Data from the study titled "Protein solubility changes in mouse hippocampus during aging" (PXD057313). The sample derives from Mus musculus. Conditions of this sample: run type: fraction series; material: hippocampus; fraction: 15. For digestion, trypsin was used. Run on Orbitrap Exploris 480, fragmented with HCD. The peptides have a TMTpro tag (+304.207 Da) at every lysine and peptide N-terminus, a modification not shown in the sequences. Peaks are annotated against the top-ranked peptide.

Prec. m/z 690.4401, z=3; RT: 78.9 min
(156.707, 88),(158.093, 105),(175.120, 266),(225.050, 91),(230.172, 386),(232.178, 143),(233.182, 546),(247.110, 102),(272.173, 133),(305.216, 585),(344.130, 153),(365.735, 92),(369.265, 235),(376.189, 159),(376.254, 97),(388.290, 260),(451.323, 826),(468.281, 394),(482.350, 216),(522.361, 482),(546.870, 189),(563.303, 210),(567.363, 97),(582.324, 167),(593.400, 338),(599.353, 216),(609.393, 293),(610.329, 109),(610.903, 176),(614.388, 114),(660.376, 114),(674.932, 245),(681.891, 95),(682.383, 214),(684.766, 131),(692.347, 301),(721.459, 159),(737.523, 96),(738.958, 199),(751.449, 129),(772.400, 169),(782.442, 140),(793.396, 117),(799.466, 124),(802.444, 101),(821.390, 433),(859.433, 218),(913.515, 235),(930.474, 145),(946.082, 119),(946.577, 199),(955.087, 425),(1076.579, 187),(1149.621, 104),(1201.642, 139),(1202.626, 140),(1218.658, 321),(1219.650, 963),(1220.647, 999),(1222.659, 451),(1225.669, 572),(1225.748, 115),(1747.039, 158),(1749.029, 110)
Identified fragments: 451.323 -> y1 +K | 522.361 -> y2 +A | 593.400 -> y3 +A | 721.459 -> y4 +Q | 737.523 -> b1 +K | 369.265 -> b1^2 | 482.350 -> b3^2 +IL | 546.870 -> b4^2 +E | 610.903 -> b5^2 +Q | 674.932 -> b6^2 +Q | 738.958 -> b7^2 +Q | 684.766 -> precursor-NH3^3 | 305.216 -> cleaved tag
Match: KILEQQQAAK
Confidence in the match: 99%
Monoisotopic mass: 2068.2826 Da | Precursor error: +7.7 ppm | Cleavages seen: 8 of 9 | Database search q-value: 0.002 | Measured neutral mass: 2068.298 Da | Residues the ladder does not order: none